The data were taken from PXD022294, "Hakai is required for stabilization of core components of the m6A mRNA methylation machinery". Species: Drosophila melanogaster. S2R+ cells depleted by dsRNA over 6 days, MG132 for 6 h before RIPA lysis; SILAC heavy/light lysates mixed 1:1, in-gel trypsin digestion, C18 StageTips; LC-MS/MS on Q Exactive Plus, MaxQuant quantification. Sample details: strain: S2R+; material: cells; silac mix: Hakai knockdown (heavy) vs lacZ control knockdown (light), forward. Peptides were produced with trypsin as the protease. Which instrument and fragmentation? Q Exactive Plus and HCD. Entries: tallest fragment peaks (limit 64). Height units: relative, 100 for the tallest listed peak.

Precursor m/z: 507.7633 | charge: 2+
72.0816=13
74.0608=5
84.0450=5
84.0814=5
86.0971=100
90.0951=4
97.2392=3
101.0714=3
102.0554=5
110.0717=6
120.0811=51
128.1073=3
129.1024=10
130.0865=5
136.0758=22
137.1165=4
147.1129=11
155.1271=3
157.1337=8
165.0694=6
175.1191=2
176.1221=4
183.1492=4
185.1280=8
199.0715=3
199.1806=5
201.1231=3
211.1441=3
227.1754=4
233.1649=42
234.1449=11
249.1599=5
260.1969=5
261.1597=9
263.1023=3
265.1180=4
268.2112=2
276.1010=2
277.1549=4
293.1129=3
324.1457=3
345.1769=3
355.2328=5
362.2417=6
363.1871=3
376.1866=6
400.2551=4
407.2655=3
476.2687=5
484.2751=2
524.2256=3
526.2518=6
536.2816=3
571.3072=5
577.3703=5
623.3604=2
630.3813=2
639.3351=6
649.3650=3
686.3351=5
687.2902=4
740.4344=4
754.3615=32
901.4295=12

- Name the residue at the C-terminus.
  Lysine (K)

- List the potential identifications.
  LFDLYQ[Deamidated]SK
Probability: 99%

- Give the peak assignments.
  84.0814  K-NH3 immonium
86.0971  L/I immonium
120.0811  F immonium
129.1024  y1-H2O
130.0865  y1-NH3
136.0758  Y immonium
147.1129  y1
233.1649  a2
234.1449  y2
249.1599  internal-LY-CO
261.1597  b2
263.1023  internal-FD
265.1180  internal-YQ[Deamidated]-CO
277.1549  internal-LY
293.1129  internal-YQ[Deamidated]
345.1769  y3-H2O
363.1871  y3
376.1866  b3
526.2518  y4
639.3351  y5
754.3615  y6
901.4295  y7

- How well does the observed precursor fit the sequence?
  Expected m/z 507.7608; deviation +5.0 ppm.